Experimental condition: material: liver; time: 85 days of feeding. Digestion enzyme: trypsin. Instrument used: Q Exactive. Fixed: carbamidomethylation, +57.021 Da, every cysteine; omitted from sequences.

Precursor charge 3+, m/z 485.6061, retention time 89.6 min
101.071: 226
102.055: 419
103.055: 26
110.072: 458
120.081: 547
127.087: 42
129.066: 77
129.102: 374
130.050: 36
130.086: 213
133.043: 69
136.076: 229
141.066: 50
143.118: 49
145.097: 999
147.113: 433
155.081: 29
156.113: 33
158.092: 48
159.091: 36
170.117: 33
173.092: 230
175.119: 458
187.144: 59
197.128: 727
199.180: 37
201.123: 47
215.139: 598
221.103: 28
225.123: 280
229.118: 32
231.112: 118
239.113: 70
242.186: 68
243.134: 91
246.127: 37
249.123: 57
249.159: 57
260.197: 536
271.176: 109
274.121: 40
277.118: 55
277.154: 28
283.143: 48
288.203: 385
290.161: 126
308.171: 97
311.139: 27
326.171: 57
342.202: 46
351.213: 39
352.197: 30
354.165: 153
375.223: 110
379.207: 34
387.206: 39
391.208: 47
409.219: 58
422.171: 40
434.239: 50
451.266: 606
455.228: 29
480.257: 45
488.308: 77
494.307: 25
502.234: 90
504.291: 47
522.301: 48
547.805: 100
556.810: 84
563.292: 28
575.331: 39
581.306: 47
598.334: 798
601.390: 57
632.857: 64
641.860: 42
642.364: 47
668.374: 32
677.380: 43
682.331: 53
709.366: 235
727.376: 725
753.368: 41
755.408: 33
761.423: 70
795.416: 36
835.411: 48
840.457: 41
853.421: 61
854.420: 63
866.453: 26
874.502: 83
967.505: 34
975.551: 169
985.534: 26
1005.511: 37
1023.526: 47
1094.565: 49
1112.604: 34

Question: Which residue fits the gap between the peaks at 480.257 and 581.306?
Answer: The spacing comes out at 101.049. That corresponds to threonine (T), residue mass 101.048.

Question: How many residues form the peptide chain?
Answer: Length: 13 residues.

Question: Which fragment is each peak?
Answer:
147.113: y1 +K
260.197: y2 +I
375.223: y3 +D
488.308: y4 +L
601.390: y5 +L
761.423: y6 +C
874.502: y7 +L
975.551: y8 +T
1112.604: y9 +H
556.810: y9++
641.860: y11++ +GL
677.380: y12++ +A
173.092: b2 +TA
480.257: b5 +GLH
581.306: b6 +T
854.420: b8 +LC
967.505: b9 +L
129.102: y1-H2O
130.086: y1-NH3
242.186: y2-H2O
547.805: y9-H2O++
632.857: y11-H2O++
668.374: y12-H2O++
155.081: b2-H2O
563.292: b6-H2O
145.097: a2
308.171: GLH internal
342.202: LLD internal
352.197: LHT internal
379.207: AGLH internal
387.206: LCL internal
409.219: GLHT internal
502.234: CLLD internal
110.072: immonium H
133.043: immonium C(cam)
642.364: y11++ isotope

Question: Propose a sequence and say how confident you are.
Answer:
* TAGLHTLCLLDIK 0.99

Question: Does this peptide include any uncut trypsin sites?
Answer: No.

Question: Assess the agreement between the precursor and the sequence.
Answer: m/z calculated: 485.6060. Resulting error: +0.1 ppm.